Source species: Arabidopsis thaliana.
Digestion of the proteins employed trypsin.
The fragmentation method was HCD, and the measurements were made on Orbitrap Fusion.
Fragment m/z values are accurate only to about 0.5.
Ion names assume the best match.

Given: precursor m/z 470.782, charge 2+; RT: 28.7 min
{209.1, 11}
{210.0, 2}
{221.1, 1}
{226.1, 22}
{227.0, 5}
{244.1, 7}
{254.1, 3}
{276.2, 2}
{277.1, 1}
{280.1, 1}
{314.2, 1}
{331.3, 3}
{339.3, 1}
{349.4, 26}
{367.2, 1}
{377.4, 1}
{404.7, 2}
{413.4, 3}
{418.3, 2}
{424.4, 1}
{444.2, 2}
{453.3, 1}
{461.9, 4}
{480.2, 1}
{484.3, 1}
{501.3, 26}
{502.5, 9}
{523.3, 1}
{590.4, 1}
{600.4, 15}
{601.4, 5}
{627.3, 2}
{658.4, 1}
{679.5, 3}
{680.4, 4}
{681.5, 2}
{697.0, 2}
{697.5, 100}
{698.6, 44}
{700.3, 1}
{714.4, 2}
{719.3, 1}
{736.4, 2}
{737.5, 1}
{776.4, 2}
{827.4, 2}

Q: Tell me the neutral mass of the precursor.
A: By the relation M = (m/z − 1.00728) × 2, M is 939.549 Da.

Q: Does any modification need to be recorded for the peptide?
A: No.

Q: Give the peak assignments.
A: y3 (331.3), y5 (501.3), y6 (600.4), y7 (697.5), y7^2 (349.4), y8^2 (413.4), b2 (244.1), y7-H2O (679.5), y7-NH3 (680.4), b2-H2O (226.1), precursor-H2O^2 (461.9), y5 isotope (502.5), y6 isotope (601.4), y7-NH3 isotope (681.5), y7 isotope (698.6)

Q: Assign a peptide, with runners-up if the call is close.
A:
1) DKPVGLGVR [good]

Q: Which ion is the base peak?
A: The identity of the m/z 697.5 peak is y7: the last 7 residues (PVGLGVR), charge 1+.